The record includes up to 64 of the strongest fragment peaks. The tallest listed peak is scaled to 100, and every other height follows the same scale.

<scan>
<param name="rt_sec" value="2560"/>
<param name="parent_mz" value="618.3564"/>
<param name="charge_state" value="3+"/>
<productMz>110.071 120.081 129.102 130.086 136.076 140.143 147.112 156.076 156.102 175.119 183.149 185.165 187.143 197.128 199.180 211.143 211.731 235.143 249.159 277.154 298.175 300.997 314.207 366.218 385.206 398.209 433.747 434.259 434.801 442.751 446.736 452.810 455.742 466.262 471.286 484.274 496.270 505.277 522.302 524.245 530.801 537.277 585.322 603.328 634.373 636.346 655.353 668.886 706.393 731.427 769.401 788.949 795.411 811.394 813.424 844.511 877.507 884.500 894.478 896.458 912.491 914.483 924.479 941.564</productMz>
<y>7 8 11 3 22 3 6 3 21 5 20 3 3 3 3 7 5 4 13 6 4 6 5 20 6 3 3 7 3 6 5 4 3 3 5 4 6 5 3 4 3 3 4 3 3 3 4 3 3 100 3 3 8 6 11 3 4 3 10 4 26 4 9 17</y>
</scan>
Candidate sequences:
1. YLIQHGTVPIPK[Lactyl]SVTK (confidence 0.90)
Modified residues: lactylation on K12; Chemical formula: C86H141N21O24; Theoretical neutral mass: 1852.0458 Da; Precursor error: +0.8 ppm; Backbone bonds with an ion: 9 of 15; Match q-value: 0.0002; Protein: Aldo-keto reductase family 1 member B1 (LOC113211961, A0A6J1SZR3); Residues: 253-268
Annotated peaks: 110.071 (imm H) | 129.102 (y1-H2O) | 130.086 (y1-NH3) | 136.076 (imm Y) | 147.112 (y1) | 183.149 (PI-CO internal) | 197.128 (VP internal) | 211.143 (PI internal) | 249.159 (a2) | 277.154 (b2) | 298.175 (PK[Lactyl] internal) | 366.218 (y6++) | 385.206 (PK[Lactyl]S internal) | 398.209 (b7-H2O++) | 434.259 (y4) | 471.286 (y8++) | 484.274 (PK[Lactyl]SV internal) | 496.270 (b9-H2O++) | 505.277 (b9++) | 585.322 (PK[Lactyl]SVT internal) | 634.373 (y5) | 655.353 (b5) | 731.427 (y6) | 788.949 (y14++) | 795.411 (b7-H2O) | 813.424 (b7) | 844.511 (y7) | 884.500 (a8) | 894.478 (b8-H2O) | 912.491 (b8) | 941.564 (y8)

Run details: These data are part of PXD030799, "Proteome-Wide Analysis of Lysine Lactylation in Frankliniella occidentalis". The sample was taken from Frankliniella sp. BIOUG14947-G11. Survey of lysine lactylation across the proteome of the western flower thrips, a vector of plant viruses. Whole thrips proteins were digested and lactylated peptides were enriched with an anti-lactyllysine antibody; there are no experimental groups. Conditions of this sample: material: whole insect; extract: anti-lactyllysine immunoaffinity enrichment. Digestion protease: trypsin. Tandem mass spectra were obtained on Q Exactive HF by means of HCD fragmentation.